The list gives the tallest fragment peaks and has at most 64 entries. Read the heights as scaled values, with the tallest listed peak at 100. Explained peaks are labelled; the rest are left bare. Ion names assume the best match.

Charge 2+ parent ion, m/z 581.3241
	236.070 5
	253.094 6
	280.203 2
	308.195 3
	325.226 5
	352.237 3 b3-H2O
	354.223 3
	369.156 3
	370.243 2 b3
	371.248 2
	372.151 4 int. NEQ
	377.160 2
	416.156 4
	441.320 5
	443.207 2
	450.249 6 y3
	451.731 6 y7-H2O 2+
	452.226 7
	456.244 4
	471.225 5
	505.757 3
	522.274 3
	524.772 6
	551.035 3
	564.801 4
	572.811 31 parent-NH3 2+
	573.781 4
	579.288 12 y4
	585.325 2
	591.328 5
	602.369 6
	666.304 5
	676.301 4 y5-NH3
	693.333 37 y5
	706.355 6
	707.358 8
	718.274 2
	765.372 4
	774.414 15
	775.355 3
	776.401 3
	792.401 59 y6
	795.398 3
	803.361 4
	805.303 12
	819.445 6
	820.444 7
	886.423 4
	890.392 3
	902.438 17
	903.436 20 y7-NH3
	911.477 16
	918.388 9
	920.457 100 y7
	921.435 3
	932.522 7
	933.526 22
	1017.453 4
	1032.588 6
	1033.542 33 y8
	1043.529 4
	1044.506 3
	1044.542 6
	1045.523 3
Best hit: KIQVNEQFR
Chance of being right: 99%
Theoretical neutral mass: 1160.6302 Da; Matched intensity: 53%; Backbone bonds with an ion: 6 of 8; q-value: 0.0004; Precursor neutral mass: 1160.634 Da; Order taken from the database: Q7-R9

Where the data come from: The origin of the sample is Adineta vaga. Sample conditions: material: whole animal soluble protein extract. The protein sample was treated with trypsin for digestion. MS/MS acquired on timsTOF Pro.